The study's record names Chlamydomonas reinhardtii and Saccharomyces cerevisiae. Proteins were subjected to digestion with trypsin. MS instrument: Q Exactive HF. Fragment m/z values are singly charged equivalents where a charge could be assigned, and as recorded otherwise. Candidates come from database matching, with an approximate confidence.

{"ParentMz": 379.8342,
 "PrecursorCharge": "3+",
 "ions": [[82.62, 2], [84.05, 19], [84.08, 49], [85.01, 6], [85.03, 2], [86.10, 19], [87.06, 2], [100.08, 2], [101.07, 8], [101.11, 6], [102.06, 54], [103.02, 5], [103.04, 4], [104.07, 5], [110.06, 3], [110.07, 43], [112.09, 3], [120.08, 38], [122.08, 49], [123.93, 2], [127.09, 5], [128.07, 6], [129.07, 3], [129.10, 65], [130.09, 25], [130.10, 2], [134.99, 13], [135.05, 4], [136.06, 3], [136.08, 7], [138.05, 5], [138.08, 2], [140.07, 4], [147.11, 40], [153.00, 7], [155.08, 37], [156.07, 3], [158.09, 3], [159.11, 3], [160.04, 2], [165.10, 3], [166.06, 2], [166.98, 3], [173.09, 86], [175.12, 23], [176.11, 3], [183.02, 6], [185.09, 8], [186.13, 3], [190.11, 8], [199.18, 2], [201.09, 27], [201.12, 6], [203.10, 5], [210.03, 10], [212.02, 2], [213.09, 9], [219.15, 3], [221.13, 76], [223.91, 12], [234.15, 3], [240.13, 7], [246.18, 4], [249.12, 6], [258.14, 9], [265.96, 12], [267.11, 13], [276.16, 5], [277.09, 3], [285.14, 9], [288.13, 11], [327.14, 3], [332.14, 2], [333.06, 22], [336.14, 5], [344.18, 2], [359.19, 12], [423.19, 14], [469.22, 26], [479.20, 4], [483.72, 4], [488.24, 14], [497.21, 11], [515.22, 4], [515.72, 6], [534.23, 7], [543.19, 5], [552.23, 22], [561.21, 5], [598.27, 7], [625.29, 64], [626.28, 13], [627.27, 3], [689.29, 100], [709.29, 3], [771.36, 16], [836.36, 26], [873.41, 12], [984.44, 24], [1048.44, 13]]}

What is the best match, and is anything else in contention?
AETFHEM[+15.9949]EK
Probability: 99%

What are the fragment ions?
84.05 = E-18 immonium; 84.08 = K-17 immonium; 101.11 = K immonium; 102.06 = E immonium; 110.07 = H immonium; 120.08 = F immonium; 129.10 = y1-18; 130.09 = y1-17; 147.11 = y1; 173.09 = a2; 201.09 = b2; 258.14 = y2-18; 276.16 = y2; 336.14 = y5-18^2+; 359.19 = y3-64; 423.19 = y3; 488.24 = y4-64; 515.22 = internal ETFH; 534.23 = y4-18; 543.19 = internal HEM[+15.9949]E; 552.23 = y4; 561.21 = internal FHEM[+15.9949]; 625.29 = y5-64; 689.29 = y5; 836.36 = y6; 873.41 = y7-64; 1048.44 = y8-18